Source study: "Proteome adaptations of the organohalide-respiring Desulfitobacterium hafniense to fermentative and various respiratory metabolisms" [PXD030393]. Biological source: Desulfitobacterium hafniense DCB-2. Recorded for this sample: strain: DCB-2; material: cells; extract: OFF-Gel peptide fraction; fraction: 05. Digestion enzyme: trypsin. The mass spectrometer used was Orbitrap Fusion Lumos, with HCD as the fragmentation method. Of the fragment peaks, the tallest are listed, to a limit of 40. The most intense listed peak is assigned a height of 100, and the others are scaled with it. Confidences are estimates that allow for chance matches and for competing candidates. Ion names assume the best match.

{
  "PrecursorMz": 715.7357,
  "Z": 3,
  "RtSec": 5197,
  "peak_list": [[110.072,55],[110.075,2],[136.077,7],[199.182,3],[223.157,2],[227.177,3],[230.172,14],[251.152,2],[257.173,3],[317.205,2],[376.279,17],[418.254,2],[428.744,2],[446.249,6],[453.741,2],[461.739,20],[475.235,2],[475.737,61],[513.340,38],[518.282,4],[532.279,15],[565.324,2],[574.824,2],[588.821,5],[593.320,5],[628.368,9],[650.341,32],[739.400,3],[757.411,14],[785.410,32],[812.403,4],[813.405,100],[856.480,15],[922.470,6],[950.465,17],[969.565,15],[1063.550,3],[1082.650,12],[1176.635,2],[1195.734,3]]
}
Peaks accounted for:
mz,ion
376.28,y1
513.34,y2
257.17,y2 2+
628.37,y3
757.41,y4
856.48,y5
428.74,y5 2+
969.57,y6
1082.65,y7
1195.73,y8
317.21,b1
446.25,b2
593.32,b3
650.34,b4
813.41,b5
950.47,b6
475.74,b6 2+
1063.55,b7
532.28,b7 2+
1176.64,b8
588.82,b8 2+
739.40,y4-H2O
418.25,a2
565.32,a3
785.41,a5
922.47,a6
199.18,int(II-CO)
223.16,int(HI-CO)
227.18,int(II)
251.15,int(HI)
110.07,imm H
136.08,imm Y
230.17,cleaved tag
Match: (tmt)-SEFGYHIILVEDHK(tmt) (confidence 99%)
Modifications: a TMT 6/10/11-plex tag on the N-terminus and a TMT 6/10/11-plex tag on K14; Chemical formula: C94[13C]8H155N21[15N]2O27; Calculated monoisotopic mass: 2144.1672 Da; Intensity explained: 93%; Bond coverage: 13 of 13; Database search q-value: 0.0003; Precursor neutral mass: 2144.185 Da; Stretches of unproven order: none